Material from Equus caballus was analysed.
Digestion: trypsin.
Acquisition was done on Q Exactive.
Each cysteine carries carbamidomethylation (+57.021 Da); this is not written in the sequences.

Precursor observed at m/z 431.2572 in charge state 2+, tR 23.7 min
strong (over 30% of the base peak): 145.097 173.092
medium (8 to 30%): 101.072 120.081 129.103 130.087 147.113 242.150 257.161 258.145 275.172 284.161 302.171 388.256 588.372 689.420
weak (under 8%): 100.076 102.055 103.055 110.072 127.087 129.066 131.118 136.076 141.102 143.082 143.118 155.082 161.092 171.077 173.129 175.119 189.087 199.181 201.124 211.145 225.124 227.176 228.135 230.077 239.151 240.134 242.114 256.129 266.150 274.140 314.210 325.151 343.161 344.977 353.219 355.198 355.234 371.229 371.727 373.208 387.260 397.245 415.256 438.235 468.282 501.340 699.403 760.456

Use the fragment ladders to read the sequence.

The precursor at m/z 431.2572, charge 2+, has a neutral mass of 860.500 Da.

In the y series, reading runs from the C-terminus and begins at water plus a proton (19.018):
y1 147.113: +128.095 = K
y2 275.172: +128.059 = Q
y3 388.256: +113.084 = L/I
y4 501.340: +113.084 = L/I
y5 588.372: +87.032 = S
y6 689.420: +101.048 = T
y7 760.456: +71.036 = A
Delta mass, final y ion to intact peptide (MH+): 101.05 = T

b ions in order from the N-terminus, measured from a proton (1.007):
b2 173.092: +172.085 = a gap that could be A + T
b3 274.140: +101.048 = T

With a calculated mass of 860.497 Da, TATSLLQK is the matched peptide. Telling L from I takes more than these masses.

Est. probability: 99%
What each peak is: 101.072 is immonium Q, 129.103 is y1-18, 130.087 is y1-17, 145.097 is a2, 147.113 is y1, 155.082 is b2-18, 161.092 is internal-TS-28, 171.077 is internal-TS-18, 173.092 is b2, 173.129 is internal-SL-28, 189.087 is internal-TS, 199.181 is internal-LL-28, 201.124 is internal-SL, 227.176 is internal-LL, 242.150 is internal-LQ, 256.129 is b3-18, 257.161 is y2-18, 258.145 is y2-17, 274.140 is b3, 275.172 is y2, 284.161 is internal-TSL-18, 302.171 is internal-TSL, 314.210 is internal-SLL, 343.161 is b4-18, 355.234 is internal-LLQ, 371.229 is y3-17, 371.727 is y7-18^2, 373.208 is internal-ATSL, 388.256 is y3, 415.256 is internal-TSLL, 501.340 is y4, 588.372 is y5, 689.420 is y6, 760.456 is y7